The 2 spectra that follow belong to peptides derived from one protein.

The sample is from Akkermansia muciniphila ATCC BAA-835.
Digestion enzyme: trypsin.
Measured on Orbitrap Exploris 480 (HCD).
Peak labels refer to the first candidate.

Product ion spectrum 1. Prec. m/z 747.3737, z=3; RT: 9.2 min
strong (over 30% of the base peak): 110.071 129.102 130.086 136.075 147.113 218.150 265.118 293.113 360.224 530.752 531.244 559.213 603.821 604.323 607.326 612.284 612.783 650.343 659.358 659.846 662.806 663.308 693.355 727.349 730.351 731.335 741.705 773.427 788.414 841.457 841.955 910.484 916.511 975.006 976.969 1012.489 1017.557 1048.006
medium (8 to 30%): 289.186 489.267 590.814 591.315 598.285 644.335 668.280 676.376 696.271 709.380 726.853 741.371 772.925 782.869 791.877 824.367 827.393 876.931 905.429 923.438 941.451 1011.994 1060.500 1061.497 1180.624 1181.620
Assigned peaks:
m/z 110.071: imm. H
m/z 129.102: y1-H2O
m/z 130.086: y1-NH3
m/z 136.075: imm. Y
m/z 147.113: y1
m/z 218.150: y2
m/z 265.118: a2
m/z 289.186: y3
m/z 293.113: b2
m/z 360.224: y4
m/z 489.267: y5
m/z 530.752: b8 2+
m/z 559.213: b4
m/z 590.814: y11 2+
m/z 591.315: y11 2+ M+1
m/z 612.284: b9 2+
m/z 612.783: b9 2+ M+1
m/z 650.343: y12-H2O 2+
m/z 662.806: b10 2+
m/z 663.308: b10 2+ M+1
m/z 668.280: a5
m/z 696.271: b5
m/z 726.853: b11 2+
m/z 727.349: b11 2+ M+1
m/z 741.371: precursor-H2O 3+
m/z 741.705: precursor-NH3 3+
m/z 772.925: y14 2+
m/z 773.427: y14 2+ M+1
m/z 782.869: b12-NH3 2+
m/z 788.414: y8
m/z 824.367: b6
m/z 841.457: y15 2+
m/z 841.955: y15 2+ M+1
m/z 905.429: b7-H2O
m/z 916.511: y9
m/z 923.438: b7
m/z 1011.994: b17 2+
m/z 1017.557: y10
m/z 1060.500: b8
m/z 1061.497: b8 M+1
m/z 1180.624: y11
m/z 1181.620: y11 M+1
Assignment: YEEHHKVHYTKEAVEAAAK
Posterior probability: 99%
Runners-up: none

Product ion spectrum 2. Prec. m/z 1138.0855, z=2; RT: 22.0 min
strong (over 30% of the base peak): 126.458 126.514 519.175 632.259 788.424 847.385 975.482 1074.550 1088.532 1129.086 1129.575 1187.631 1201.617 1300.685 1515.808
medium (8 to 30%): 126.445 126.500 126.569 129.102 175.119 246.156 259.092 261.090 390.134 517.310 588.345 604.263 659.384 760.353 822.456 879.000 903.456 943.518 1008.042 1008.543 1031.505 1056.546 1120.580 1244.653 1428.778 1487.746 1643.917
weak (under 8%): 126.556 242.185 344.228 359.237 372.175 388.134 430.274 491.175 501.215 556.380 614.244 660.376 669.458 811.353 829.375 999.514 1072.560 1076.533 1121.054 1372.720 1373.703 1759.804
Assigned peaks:
m/z 175.119: y1
m/z 242.185: int(LK)
m/z 246.156: y2
m/z 259.092: int(EE)
m/z 261.090: b2
m/z 344.228: int(KSK)
m/z 359.237: y3
m/z 372.175: int(EEL)
m/z 388.134: int(EEE)
m/z 390.134: b3
m/z 430.274: y4
m/z 501.215: int(EEEL)
m/z 517.310: y5
m/z 519.175: b4
m/z 588.345: y6
m/z 604.263: a5
m/z 614.244: b5-H2O
m/z 632.259: b5
m/z 659.384: y7
m/z 760.353: b6
m/z 788.424: y8
m/z 822.456: y16 2+
m/z 829.375: b7-H2O
m/z 847.385: b7
m/z 879.000: y17 2+
m/z 903.456: y9
m/z 943.518: y18 2+
m/z 975.482: b8
m/z 1008.042: y19 2+
m/z 1008.543: y19 2+ M+1
m/z 1031.505: y10
m/z 1056.546: b9-H2O
m/z 1072.560: y20 2+
m/z 1074.550: b9
m/z 1088.532: y11
m/z 1129.086: precursor-H2O 2+
m/z 1129.575: precursor-NH3 2+
m/z 1187.631: b10
m/z 1201.617: y12
m/z 1244.653: b11
m/z 1300.685: y13
m/z 1372.720: b12
m/z 1428.778: y14
m/z 1487.746: b13
m/z 1515.808: y15
m/z 1643.917: y16
Assignment: MEEELKSKVIGQDEAASAIAR
Posterior probability: 99%
Runners-up: none

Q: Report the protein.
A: ATPase AAA-2 domain protein (Amuc_0059, B2ULB6).

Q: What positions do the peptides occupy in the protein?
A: YEEHHKVHYTKEAVEAAAK (387-405), MEEELKSKVIGQDEAASAIAR (531-551).

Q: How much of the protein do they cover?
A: 40 of 860 residues (5%).